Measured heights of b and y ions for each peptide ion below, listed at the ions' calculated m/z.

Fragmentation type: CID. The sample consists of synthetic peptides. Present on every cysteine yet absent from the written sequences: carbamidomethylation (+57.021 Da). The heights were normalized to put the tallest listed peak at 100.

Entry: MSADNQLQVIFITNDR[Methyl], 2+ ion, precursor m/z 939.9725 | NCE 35
290.117 <1> (b3)
405.144 <2> (b4)
418.204 <8> (y3)
519.187 <57> (b5)
616.854 <2> (y10++)
632.336 <34> (y5)
647.245 <6> (b6)
737.904 <2> (y12++)
760.329 <10> (b7)
779.405 <100> (y6)
795.418 <4> (y13++)
830.936 <4> (y14++)
874.452 <5> (y15++)
888.388 <12> (b8)
892.489 <68> (y7)
987.456 <21> (b9)
991.557 <43> (y8)
1100.541 <35> (b10)
1119.616 <47> (y9)
1232.700 <31> (y10)
1247.609 <15> (b11)
1360.693 <40> (b12)
1461.741 <5> (b13)
1474.801 <7> (y12)
1575.784 <2> (b14)
1589.828 <2> (y13)
1690.811 <3> (b15)

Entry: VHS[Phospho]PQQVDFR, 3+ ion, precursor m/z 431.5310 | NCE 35
175.119 <6> (y1)
219.111 <11> (y3++)
237.135 <2> (b2)
251.096 <19> (b4++)
268.645 <13> (y4++)
315.126 <56> (b5++)
322.187 <87> (y2)
332.674 <27> (y5++)
379.155 <100> (b6++)
396.704 <4> (y6++)
404.133 <16> (b3)
437.214 <28> (y3)
445.230 <5> (y7++)
486.203 <25> (b8++)
501.186 <2> (b4)
528.729 <2> (y8++)
536.283 <75> (y4)
559.737 <1> (b9++)
629.244 <25> (b5)
664.341 <34> (y5)
757.303 <9> (b6)

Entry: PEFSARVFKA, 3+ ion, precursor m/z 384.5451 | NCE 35
218.150 <3> (y2)
227.103 <21> (b2)
344.674 <7> (b6++)
346.216 <3> (y6++)
365.218 <4> (y3)
374.171 <2> (b3)
389.732 <2> (y7++)
394.208 <6> (b7++)
461.203 <1> (b4)
463.266 <100> (y8++)
464.287 <51> (y4)
467.743 <9> (b8++)
527.788 <43> (y9++)
532.240 <22> (b5)
691.425 <3> (y6)
778.457 <3> (y7)
787.410 <4> (b7)
934.478 <2> (b8)

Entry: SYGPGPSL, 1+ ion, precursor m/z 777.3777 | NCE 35
316.187 <11> (y3)
373.208 <6> (y4)
462.198 <3> (b5)
470.261 <70> (y5)
527.282 <100> (y6)
559.251 <3> (b6)
646.283 <9> (b7)
690.346 <1> (y7)

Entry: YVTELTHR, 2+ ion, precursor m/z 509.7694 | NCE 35
175.119 <4> (y1)
263.139 <19> (b2)
263.658 <3> (y4++)
312.178 <9> (y2)
364.187 <7> (b3)
378.704 <54> (y6++)
413.226 <22> (y3)
422.714 <2> (b7++)
428.238 <11> (y7++)
493.229 <16> (b4)
526.310 <22> (y4)
606.313 <3> (b5)
655.352 <17> (y5)
707.361 <2> (b6)
756.400 <100> (y6)
844.420 <3> (b7)
855.468 <2> (y7)

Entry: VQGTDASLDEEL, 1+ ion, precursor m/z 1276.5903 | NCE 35
501.230 <2> (b5)
505.214 <1> (y4)
572.267 <7> (b6)
618.298 <2> (y5)
659.299 <4> (b7)
705.330 <9> (y6)
772.384 <24> (b8)
776.367 <14> (y7)
887.411 <45> (b9)
891.394 <4> (y8)
992.442 <2> (y9)
1016.453 <44> (b10)
1049.463 <44> (y10)
1145.496 <100> (b11)
1177.522 <4> (y11)

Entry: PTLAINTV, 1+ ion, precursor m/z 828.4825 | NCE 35
312.192 <10> (b3)
333.177 <2> (y3)
383.229 <45> (b4)
446.261 <3> (y4)
496.313 <73> (b5)
517.298 <4> (y5)
610.356 <34> (b6)
630.382 <8> (y6)
711.404 <100> (b7)
731.430 <3> (y7)